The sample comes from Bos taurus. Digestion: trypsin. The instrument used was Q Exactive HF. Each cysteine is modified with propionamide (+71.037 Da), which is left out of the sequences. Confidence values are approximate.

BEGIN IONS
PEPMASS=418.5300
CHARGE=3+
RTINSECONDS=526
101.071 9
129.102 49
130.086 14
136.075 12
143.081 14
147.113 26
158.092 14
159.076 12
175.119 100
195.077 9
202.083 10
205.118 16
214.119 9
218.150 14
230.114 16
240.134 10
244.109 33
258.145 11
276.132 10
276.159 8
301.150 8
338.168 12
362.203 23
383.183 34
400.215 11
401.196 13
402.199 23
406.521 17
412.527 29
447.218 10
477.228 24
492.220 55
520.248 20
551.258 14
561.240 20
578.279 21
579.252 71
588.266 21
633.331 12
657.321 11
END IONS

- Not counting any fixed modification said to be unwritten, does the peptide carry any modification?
  No modifications to list.

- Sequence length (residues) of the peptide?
  Its length is 11 residues.

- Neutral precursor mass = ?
  That works out to 1252.568 Da: (m/z − 1.00728) × 3.

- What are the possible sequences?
  YRGDSPTDSQK (99%)

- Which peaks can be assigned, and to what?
  101.07 immonium Q, 129.10 y1-H2O, 130.09 y1-NH3, 136.08 immonium Y, 147.11 y1, 230.11 y4-H2O++, 258.15 y2-NH3, 338.17 y6++, 362.20 y3, 412.53 prec-H2O+++, 477.23 y4, 492.22 b4, 551.26 a5, 561.24 b5-H2O, 578.28 y5, 579.25 b5, 657.32 y6-H2O

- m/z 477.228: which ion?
  m/z 477.228 represents y4, namely the last 4 residues (DSQK), charge 1+.